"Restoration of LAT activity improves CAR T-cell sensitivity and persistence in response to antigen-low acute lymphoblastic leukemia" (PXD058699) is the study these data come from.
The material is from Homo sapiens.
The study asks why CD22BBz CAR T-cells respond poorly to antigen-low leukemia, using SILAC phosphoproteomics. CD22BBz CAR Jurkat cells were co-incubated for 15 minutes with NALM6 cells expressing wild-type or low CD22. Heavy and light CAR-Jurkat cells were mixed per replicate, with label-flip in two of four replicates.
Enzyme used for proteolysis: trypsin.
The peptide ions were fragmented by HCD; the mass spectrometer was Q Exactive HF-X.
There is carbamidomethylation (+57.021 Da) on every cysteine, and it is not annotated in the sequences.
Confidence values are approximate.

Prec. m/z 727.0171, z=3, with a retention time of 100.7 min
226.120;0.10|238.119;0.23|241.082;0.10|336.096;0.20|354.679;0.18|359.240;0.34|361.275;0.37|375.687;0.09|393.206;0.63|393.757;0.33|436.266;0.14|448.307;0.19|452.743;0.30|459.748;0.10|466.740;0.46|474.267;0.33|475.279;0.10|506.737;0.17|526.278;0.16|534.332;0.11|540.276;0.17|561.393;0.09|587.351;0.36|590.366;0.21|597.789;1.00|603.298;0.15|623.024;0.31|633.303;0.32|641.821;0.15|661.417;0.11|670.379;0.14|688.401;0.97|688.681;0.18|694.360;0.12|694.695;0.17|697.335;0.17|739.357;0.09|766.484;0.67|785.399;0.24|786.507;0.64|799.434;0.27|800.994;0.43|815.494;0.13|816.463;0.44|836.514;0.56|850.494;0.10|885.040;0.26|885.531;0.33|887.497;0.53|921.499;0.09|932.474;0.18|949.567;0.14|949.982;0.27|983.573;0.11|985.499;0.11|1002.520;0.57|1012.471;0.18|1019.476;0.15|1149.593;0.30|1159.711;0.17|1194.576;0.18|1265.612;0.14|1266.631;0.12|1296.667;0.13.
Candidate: S(ph)LPRPHDFFDAQTLDAIR
Est. probability: 0.99
PTMs: phosphorylation on S1
Formula: C94H144N27O31P
Calculated mass: 2178.0259 Da
Precursor mass error: +1.6 ppm
Share of listed intensity explained: 53%
Bond coverage: 10 of 17
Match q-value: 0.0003
Source protein: Zinc finger protein AEBP2 (AEBP2, Q6ZN18)
Protein's organism: Homo sapiens
Matched peaks: y3+ = 359.240; y4+ = 474.267; y5+ = 587.351; y6+ = 688.401; y7+ = 816.463; y8+ = 887.497; y9+ = 1002.520; y10+ = 1149.593; y11+ = 1296.667; y16++ = 949.982; y7-NH3+ = 799.434; y9-NH3+ = 985.499; b4-H3PO4+ = 436.266; b6-H3PO4+ = 670.379; b7-H3PO4+ = 785.399; b7-H3PO4++ = 393.206; b8-H3PO4+ = 932.474; b8-H3PO4++ = 466.740; b9-H3PO4++ = 540.276; b10-H3PO4+ = 1194.576; b10-H3PO4++ = 597.789; b11-H3PO4+ = 1265.612; b11-H3PO4++ = 633.303; b12-H3PO4++ = 697.335; precursor-H3PO4+++ = 694.360; internal PRPHD = 603.298; precursor-H3PO4+++ isotope = 694.695